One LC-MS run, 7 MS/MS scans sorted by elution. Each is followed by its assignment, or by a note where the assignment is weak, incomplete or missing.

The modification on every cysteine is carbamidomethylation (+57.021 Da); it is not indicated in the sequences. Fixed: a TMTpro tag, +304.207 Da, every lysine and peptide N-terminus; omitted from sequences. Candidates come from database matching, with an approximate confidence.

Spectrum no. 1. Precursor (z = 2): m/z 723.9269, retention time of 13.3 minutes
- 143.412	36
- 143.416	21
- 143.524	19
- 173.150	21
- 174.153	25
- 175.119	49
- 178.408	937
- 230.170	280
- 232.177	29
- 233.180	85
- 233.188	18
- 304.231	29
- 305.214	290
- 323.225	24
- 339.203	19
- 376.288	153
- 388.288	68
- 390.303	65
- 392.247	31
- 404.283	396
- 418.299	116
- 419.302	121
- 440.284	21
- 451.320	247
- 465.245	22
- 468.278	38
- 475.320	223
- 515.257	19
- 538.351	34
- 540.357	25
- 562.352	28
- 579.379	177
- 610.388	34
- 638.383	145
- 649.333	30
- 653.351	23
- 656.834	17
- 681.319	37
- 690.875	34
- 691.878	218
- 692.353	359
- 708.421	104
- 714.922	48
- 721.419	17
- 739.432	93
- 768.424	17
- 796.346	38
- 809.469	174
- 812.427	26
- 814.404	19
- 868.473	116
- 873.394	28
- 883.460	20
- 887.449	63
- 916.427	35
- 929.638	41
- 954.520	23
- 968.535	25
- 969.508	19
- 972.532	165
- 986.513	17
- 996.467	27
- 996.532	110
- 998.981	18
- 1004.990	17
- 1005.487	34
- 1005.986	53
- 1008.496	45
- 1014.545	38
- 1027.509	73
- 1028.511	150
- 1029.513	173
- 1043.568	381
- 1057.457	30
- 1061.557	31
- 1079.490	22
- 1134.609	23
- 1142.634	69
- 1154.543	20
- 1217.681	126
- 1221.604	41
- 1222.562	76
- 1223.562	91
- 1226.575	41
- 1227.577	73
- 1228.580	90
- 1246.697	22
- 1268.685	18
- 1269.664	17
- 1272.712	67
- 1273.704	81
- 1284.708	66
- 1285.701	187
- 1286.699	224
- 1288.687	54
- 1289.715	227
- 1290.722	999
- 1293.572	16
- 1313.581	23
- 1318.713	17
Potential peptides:
1. VAYTEQK	near certain, 99%
Theoretical neutral mass: 1445.8375 Da
Taxon: Homo sapiens
Peptide ends: one end was not made by the enzyme
Residues whose order the peaks leave open: none
Fragment annotation: 404.283 -> b1, 1043.568 -> y6, 305.214 -> whole tag, 451.320 -> y1, 475.320 -> b2, 579.379 -> y2, 809.469 -> y4, 972.532 -> y5, 376.288 -> a1, 638.383 -> b3, 868.473 -> b5, 996.532 -> b6, 708.421 -> y3, 739.432 -> b4, 714.922 -> precursor-H2O++, 610.388 -> a3, 562.352 -> y2-NH3, 968.535 -> a6, 954.520 -> y5-H2O, 721.419 -> b4-H2O

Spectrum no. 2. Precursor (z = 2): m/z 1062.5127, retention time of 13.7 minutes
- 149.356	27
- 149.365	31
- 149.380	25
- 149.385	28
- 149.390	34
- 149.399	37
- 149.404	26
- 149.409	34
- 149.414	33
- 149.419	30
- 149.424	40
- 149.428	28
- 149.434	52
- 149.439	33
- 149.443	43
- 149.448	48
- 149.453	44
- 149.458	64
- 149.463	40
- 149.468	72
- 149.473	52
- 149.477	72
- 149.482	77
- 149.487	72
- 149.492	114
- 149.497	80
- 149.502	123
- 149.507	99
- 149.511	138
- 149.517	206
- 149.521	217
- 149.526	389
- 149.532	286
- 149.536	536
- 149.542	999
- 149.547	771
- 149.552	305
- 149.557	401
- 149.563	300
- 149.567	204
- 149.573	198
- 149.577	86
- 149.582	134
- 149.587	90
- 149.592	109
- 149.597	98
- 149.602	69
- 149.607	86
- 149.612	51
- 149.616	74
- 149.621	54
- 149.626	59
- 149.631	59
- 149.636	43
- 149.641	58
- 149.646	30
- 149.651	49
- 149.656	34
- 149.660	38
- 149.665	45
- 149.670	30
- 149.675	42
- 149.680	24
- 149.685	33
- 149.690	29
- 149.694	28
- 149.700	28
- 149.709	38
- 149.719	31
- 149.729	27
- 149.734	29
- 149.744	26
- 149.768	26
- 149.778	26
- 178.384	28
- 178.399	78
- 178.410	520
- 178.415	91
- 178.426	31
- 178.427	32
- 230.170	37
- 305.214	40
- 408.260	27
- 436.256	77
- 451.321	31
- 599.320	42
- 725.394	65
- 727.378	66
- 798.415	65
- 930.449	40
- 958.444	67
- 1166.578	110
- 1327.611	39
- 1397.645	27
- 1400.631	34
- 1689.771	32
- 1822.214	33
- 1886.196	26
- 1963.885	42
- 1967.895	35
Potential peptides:
1. MYQACPTQDCNK	toss-up, 60%
2. anything else	toss-up, 40%
Fragment annotation: 1166.578 -> y7, 436.256 -> b1, 958.444 -> b5, 727.378 -> b3, 725.394 -> y3, 798.415 -> b4, 599.320 -> b2, 305.214 -> whole tag, 930.449 -> a5, 451.321 -> y1, 1397.645 -> y9, 408.260 -> a1

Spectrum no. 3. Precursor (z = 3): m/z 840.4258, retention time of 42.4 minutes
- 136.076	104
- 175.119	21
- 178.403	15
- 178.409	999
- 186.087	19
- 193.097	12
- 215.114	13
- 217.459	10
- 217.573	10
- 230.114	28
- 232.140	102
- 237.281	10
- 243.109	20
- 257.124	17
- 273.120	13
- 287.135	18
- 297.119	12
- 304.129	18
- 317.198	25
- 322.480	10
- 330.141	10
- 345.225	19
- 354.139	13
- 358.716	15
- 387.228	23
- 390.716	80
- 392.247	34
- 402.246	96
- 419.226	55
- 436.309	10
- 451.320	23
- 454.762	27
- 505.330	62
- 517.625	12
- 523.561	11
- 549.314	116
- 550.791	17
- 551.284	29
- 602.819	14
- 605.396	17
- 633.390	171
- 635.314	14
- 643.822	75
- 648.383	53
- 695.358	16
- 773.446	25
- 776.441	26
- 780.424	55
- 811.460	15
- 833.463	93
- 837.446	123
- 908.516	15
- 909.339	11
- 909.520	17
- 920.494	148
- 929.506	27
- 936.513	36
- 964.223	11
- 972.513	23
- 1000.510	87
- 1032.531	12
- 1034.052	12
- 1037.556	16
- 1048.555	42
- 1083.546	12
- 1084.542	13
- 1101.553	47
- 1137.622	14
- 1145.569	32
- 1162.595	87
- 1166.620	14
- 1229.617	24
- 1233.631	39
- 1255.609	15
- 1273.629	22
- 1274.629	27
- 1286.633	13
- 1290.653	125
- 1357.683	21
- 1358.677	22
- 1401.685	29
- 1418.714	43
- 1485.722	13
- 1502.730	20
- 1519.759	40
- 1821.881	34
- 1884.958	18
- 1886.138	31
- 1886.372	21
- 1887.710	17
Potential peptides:
1. SLQM[+15.9949]GYTQGANQSGQVFGLGR	near certain, 99%
Theoretical neutral mass: 2518.2559 Da
Taxon: Homo sapiens
Peptide ends: one end was not made by the enzyme
Residues whose order the peaks leave open: none
Fragment annotation: 633.390 -> b3, 920.494 -> y9, 1290.653 -> y13, 837.446 -> b5, 549.314 -> y5, 136.076 -> immonium Y, 232.140 -> y2, 402.246 -> y4, 833.463 -> y8, 1162.595 -> y11, 1000.510 -> b6, 505.330 -> b2, 780.424 -> b4, 648.383 -> y6, 1101.553 -> b7, 1418.714 -> y14, 1048.555 -> y10, 1519.759 -> y15, 1233.631 -> y12, 936.513 -> b6-CH4SO, 392.247 -> b1, 1145.569 -> y11-NH3, 1401.685 -> y14-NH3, 230.114 -> int TQ, 1274.629 -> y13-NH3 13C, 776.441 -> y7, 773.446 -> b5-CH4SO, 1229.617 -> b8, 972.513 -> a6, 1358.677 -> b10 13C, 1273.629 -> y13-NH3, 175.119 -> y1, 1357.683 -> b10, 1502.730 -> y15-NH3, 243.109 -> int NQ, 186.087 -> int QG, 345.225 -> y3, 287.135 -> int TQG, 257.124 -> int QGA, 605.396 -> a3, 1037.556 -> b7-CH4SO, 215.114 -> y2-NH3, 273.120 -> int QSG, 1084.542 -> b7-H2O 13C, 1286.633 -> b9, 1083.546 -> b7-H2O, 330.141 -> int NQS

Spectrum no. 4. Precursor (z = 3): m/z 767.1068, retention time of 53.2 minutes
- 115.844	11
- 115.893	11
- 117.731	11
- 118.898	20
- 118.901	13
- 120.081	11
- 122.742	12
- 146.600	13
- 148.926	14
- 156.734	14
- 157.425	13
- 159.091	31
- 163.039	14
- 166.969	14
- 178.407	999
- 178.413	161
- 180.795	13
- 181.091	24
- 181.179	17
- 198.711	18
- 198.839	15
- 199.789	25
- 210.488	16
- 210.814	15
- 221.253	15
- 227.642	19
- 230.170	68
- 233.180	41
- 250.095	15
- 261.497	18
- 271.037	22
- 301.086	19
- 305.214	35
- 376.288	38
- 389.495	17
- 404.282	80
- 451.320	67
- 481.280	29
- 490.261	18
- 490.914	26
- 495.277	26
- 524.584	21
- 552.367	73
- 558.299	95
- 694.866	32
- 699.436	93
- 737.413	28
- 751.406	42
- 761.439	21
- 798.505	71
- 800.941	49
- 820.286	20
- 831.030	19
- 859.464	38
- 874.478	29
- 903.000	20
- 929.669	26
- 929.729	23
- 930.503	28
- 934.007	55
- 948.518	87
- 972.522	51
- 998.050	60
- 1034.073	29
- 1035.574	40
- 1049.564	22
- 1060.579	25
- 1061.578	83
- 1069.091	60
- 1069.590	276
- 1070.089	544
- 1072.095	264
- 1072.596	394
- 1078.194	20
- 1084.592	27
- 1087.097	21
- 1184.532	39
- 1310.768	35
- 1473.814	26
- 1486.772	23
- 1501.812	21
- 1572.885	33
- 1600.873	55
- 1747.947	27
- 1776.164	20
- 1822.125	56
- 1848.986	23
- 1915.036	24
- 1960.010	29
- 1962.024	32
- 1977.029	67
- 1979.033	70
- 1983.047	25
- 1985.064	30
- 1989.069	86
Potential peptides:
1. VFE[-18.0106]GNRPTNSIVFTK	toss-up, 55%
2. anything else	toss-up, 45%
Fragment annotation: 699.436 -> y3, 948.518 -> y14++, 404.282 -> b1, 552.367 -> y2, 798.505 -> y4, 451.320 -> y1, 1600.873 -> b12, 972.522 -> b6-NH3, 800.941 -> b12++, 751.406 -> b11++, 376.288 -> a1, 1310.768 -> y9, 305.214 -> whole tag, 1572.885 -> a12, 694.866 -> b10++, 874.478 -> b13++, 1747.947 -> b13, 1473.814 -> a11, 495.277 -> b6++, 1848.986 -> b14, 1501.812 -> b11, 120.081 -> immonium F

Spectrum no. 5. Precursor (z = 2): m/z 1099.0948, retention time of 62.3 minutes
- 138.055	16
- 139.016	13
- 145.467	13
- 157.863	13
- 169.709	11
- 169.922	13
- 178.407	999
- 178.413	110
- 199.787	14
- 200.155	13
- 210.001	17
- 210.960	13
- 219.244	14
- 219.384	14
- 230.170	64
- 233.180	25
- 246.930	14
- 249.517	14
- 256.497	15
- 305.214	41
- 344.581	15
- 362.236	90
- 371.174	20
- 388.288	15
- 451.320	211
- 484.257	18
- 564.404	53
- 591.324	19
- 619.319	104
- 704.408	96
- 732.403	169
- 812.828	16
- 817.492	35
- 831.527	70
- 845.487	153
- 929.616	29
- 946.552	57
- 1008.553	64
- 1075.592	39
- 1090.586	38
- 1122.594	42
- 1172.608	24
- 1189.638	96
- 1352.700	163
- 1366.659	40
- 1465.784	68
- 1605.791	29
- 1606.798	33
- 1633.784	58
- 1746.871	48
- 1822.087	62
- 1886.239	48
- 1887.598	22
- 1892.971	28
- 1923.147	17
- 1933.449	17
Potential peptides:
1. GPCIIYNEDN[-17.0265]GIIK	likely, 70%
2. anything else	long shot, 30%
Fragment annotation: 451.320 -> y1, 732.403 -> b4, 1352.700 -> y9, 845.487 -> b5, 619.319 -> b3, 1189.638 -> y8, 704.408 -> a4, 362.236 -> b1, 831.527 -> y5, 1465.784 -> y10, 1008.553 -> b6, 1633.784 -> b12, 946.552 -> y6, 564.404 -> y2, 1746.871 -> b13, 1122.594 -> b7, 305.214 -> whole tag, 1366.659 -> b9, 1075.592 -> y7, 1090.586 -> precursor-NH3++, 817.492 -> a5, 1606.798 -> a12 13C, 1605.791 -> a12, 1172.608 -> y8-NH3, 371.174 -> int PCI, 591.324 -> a3, 484.257 -> int PCII

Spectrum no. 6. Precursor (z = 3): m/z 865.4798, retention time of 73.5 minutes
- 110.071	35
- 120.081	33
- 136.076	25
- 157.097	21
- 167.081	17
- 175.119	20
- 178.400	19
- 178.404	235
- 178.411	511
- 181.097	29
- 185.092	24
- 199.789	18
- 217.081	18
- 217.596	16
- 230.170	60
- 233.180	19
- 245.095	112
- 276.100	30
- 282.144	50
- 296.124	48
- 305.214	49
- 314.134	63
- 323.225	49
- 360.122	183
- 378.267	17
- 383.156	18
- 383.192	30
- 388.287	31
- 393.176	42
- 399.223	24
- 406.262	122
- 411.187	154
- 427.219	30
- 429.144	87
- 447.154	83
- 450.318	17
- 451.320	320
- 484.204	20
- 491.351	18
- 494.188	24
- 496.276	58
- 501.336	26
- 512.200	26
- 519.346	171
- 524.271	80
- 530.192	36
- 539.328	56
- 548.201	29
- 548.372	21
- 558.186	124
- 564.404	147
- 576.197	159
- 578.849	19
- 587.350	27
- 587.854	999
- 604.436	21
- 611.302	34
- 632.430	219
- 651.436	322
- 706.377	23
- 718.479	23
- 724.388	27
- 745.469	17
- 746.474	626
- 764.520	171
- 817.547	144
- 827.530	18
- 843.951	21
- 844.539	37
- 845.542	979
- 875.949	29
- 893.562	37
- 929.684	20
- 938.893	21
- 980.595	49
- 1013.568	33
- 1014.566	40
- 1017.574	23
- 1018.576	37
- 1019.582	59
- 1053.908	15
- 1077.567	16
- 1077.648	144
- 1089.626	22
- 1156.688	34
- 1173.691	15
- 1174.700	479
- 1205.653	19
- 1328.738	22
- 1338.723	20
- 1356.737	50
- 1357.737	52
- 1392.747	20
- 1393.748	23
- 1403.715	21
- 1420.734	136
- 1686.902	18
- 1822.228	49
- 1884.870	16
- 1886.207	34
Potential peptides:
1. TLINVPM[+15.9949]DSEPPSEISLK	very likely, 95%
Theoretical neutral mass: 2593.4170 Da
Taxon: Homo sapiens
Peptide ends: one end was not made by the enzyme
Residues whose order the peaks leave open: P6-M7, D8-E10
Fragment annotation: 587.854 -> y8++, 845.542 -> b5, 746.474 -> b4, 1174.700 -> y8, 651.436 -> y3, 451.320 -> y1, 632.430 -> b3, 360.122 -> int PM[+15.9949]D, 519.346 -> b2, 764.520 -> y4, 576.197 -> int PM[+15.9949]DSE, 411.187 -> int SEPP, 564.404 -> y2, 817.547 -> a5, 1077.648 -> y7, 1420.734 -> b10, 406.262 -> b1, 245.095 -> int PM[+15.9949], 447.154 -> int PM[+15.9949]DS, 524.271 -> int PPSEI, 314.134 -> int SEP, 539.328 -> y7++, 1357.737 -> b10-CH4SO 13C, 282.144 -> int PPS, 1356.737 -> b10-CH4SO, 305.214 -> whole tag, 980.595 -> y6, 296.124 -> int SEP-H2O, 893.562 -> y5, 611.302 -> int PPSEIS, 1156.688 -> y8-H2O, 427.219 -> int PSEI, 501.336 -> b2-H2O, 185.092 -> int PS, 718.479 -> a4, 1089.626 -> b7, 604.436 -> a3, 1403.715 -> b10-NH3, 157.097 -> int PS-CO, 578.849 -> y8-H2O++, 217.081 -> int SE, 827.530 -> b5-H2O, 491.351 -> a2, 167.081 -> int PS-H2O, 378.267 -> a1

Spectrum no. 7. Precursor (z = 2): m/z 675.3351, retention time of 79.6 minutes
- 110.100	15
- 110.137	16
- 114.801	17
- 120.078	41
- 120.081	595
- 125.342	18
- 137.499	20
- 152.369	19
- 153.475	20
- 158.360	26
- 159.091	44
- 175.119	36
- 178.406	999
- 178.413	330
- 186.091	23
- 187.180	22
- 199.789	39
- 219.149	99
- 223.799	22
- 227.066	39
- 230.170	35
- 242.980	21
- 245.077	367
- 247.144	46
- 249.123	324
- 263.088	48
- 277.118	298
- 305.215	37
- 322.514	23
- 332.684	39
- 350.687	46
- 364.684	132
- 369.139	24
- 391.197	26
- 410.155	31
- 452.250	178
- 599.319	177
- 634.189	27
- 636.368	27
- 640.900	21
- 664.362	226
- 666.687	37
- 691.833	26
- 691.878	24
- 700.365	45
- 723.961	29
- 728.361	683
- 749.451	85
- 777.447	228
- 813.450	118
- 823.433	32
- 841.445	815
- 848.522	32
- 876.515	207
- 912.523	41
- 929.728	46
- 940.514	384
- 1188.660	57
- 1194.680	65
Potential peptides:
1. M[+15.9949]FEIVFED	near certain, 99%
Theoretical neutral mass: 1348.6545 Da
Taxon: Homo sapiens
Peptide ends: one end was not made by the enzyme
Residues whose order the peaks leave open: E7-D8
Fragment annotation: 841.445 -> b4, 728.361 -> b3, 120.081 -> immonium F, 940.514 -> b5, 245.077 -> y2-H2O, 249.123 -> int FE-CO, 277.118 -> int FE, 777.447 -> b4-CH4SO, 664.362 -> b3-CH4SO, 876.515 -> b5-CH4SO, 452.250 -> b1, 599.319 -> b2, 813.450 -> a4, 219.149 -> int VF-CO, 263.088 -> y2, 247.144 -> int VF, 700.365 -> a3, 912.523 -> a5, 305.215 -> whole tag, 823.433 -> b4-H2O, 410.155 -> y3

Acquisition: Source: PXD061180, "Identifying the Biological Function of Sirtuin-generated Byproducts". The sample analysed here came from Homo sapiens. Conditions of this sample: strain: HCT116; material: cell lysate; extract: soluble fraction after 48-58 °C heat gradient; multiplexed treatments: water control, O-acetyl-ADP-ribose, ADP-ribose, nicotinamide, NAD, AMP (1 mM each). The protease here was trypsin. Precursors were fragmented using HCD; instrument: Orbitrap Fusion Lumos.